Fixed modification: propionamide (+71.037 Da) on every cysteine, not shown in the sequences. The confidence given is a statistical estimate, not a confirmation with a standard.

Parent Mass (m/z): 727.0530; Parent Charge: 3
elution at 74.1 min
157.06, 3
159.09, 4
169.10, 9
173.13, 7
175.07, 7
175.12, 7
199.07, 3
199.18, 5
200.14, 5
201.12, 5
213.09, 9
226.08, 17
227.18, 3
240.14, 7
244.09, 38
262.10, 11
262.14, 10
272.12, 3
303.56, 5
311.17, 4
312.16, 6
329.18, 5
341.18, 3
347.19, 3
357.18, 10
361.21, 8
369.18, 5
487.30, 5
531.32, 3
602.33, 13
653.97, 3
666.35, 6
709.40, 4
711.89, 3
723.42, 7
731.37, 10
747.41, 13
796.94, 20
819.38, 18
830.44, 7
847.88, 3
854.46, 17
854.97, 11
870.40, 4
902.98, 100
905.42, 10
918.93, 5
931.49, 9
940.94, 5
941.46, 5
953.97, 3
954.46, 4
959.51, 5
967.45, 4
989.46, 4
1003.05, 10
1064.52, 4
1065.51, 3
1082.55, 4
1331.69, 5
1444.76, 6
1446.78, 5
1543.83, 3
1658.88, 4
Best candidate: SSSLPDVAALRPYYQGLVDK
Confidence: 99%
Runners-up: none
Chemical formula: C98H155N25O31
Precursor mass error: +2.3 ppm
Intensity explained: 53%
Bonds covered: 11 of 19
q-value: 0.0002
Protein's organism: Bos taurus
Observed mass: 2178.137 Da
Explained peaks: 262.14 y2; 361.21 y3; 531.32 y5; 1082.55 y9; 711.89 y12^2+; 747.41 y13^2+; 796.94 y14^2+; 854.46 y15^2+; 902.98 y16^2+; 1003.05 y18^2+; 175.07 b2; 262.10 b3; 959.51 b18^2+; 157.06 b2-18; 244.09 b3-18; 357.18 b4-18; 173.13 int. SL-28; 201.12 int. SL; 213.09 int. PD; 312.16 int. PDV

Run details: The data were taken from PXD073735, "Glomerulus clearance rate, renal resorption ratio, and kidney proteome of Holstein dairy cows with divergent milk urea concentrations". The material is from Bos taurus. Conditions of this sample: strain: German Holstein; material: kidney cortex and medulla; medium: total mixed ration, 15% crude protein. Proteolytic enzyme: trypsin. Acquisition was done on Q Exactive HF.